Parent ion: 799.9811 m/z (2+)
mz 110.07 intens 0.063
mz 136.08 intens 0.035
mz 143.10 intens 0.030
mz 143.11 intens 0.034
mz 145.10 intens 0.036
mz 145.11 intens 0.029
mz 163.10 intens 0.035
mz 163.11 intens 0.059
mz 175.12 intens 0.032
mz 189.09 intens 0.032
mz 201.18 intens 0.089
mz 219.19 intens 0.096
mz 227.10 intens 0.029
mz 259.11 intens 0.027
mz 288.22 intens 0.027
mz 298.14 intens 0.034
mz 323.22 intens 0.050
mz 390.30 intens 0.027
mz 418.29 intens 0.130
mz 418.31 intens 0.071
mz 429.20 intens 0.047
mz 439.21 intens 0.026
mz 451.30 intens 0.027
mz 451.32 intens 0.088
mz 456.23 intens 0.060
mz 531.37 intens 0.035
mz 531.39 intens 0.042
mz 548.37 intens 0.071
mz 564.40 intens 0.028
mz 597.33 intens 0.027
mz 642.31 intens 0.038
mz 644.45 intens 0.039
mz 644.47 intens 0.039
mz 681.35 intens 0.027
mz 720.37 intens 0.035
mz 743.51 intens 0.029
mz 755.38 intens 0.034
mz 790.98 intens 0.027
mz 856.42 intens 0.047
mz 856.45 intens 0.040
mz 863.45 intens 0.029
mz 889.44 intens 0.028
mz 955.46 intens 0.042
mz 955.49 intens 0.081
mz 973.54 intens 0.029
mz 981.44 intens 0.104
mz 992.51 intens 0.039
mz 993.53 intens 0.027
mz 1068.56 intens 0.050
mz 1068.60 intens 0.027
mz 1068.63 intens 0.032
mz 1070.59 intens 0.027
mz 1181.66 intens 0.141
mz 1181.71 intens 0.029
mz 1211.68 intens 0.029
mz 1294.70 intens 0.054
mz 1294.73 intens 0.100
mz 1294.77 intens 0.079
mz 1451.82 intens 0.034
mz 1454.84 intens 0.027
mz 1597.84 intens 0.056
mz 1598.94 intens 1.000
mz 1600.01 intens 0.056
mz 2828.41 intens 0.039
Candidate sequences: {"(+304.21)-LLLVTLGEHGSR": "99%"}
Modifications: an iTRAQ 8-plex tag on the N-terminus; Molecular formula: C64[13C]7H123N20[15N]O20; Mass error: +1.1 ppm; Explained intensity: 43%; Backbone bonds with an ion: 6 of 11; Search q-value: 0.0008; Precursor neutral mass: 1597.948 Da
Annotation:
390.30: a1
418.29: b1
439.21: y4-NH3
456.23: y4
531.39: b2
644.47: b3
755.38: y7
790.98: precursor-H2O++
856.42: y8
955.49: y9
1068.60: y10
1181.66: y11
1598.94: precursor

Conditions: Source organism: Arachis hypogaea. Conditions of this sample: run type: fraction series; material: shell; extract: high-pH reversed-phase peptide fraction; itraq channels: mixed treatment conditions. Digestion was done with trypsin. The mass spectrometer used for acquisition was TripleTOF 5600.